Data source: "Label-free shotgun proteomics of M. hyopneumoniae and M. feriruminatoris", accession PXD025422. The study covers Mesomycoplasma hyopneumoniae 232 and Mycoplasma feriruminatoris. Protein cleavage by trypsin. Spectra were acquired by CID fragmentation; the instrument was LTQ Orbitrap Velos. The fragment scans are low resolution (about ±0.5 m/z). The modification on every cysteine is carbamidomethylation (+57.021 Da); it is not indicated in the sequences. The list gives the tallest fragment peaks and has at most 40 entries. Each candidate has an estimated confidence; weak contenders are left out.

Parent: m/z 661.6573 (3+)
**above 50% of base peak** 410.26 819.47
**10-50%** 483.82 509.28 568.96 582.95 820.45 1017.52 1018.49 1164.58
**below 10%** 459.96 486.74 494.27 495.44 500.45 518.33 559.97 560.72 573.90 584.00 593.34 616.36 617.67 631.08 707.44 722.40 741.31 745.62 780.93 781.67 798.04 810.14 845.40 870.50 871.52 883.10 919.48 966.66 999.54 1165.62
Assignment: VDHLFEEFFPEVAFEK
Posterior probability: 99%
PTMs: none
Calculated monoisotopic mass: 1981.9462 Da
Mass error: +2.0 ppm
Bond coverage: 8 of 15
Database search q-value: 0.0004
Protein: glycine--tRNA ligase (glyS, Q601Z0)
Protein's organism: Mesomycoplasma hyopneumoniae
Order not fixed by the main ion series: V1-E6, F14-K16
Peaks accounted for:
- 410.26: y7^2
- 483.82: y8^2
- 494.27: y4
- 509.28: b8^2
- 573.90: b9-H2O^2
- 582.95: b9^2
- 593.34: y5
- 722.40: y6
- 741.31: b6
- 745.62: b12^2
- 780.93: b13^2
- 819.47: y7
- 820.45: y7 13C
- 845.40: b14-H2O^2
- 870.50: b7
- 871.52: b7 13C
- 966.66: y8
- 999.54: b8-H2O
- 1017.52: b8
- 1018.49: b8 13C
- 1164.58: b9
- 1165.62: b9 13C